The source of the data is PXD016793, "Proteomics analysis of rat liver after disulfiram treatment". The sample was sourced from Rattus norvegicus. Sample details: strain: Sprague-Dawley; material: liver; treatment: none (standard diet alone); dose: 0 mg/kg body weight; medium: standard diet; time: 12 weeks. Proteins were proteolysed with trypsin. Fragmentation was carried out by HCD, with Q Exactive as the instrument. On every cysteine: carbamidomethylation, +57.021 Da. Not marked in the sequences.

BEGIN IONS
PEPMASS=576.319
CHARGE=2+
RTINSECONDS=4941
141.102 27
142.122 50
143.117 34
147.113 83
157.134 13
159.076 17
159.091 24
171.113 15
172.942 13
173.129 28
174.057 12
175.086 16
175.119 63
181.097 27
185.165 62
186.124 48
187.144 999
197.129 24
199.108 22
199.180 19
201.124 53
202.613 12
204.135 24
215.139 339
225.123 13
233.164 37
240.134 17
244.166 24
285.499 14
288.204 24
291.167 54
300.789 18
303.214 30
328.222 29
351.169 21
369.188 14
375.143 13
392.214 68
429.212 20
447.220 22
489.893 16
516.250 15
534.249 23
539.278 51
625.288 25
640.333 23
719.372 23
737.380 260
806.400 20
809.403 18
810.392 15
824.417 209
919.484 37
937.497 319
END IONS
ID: TILSPTFTSGK (70%); alternatively TLLSPTFTSGK (25%)
The sequence fits with Ile and with Leu.
Assignments for the first candidate:
y1: 147.113
int(PT-CO): 171.113
int(LS-CO): 173.129
int(PT-H2O): 181.097
y2-H2O: 186.124
a2: 187.144
b2-H2O: 197.129
int(PT): 199.108
int(LS): 201.124
y2: 204.135
b2: 215.139
y3: 291.167
b3: 328.222
y4: 392.214
int(PTFT): 447.220
y5: 539.278
y6: 640.333
y7-H2O: 719.372
y7: 737.380
y8-H2O: 806.400
y8: 824.417
y9-H2O: 919.484
y9: 937.497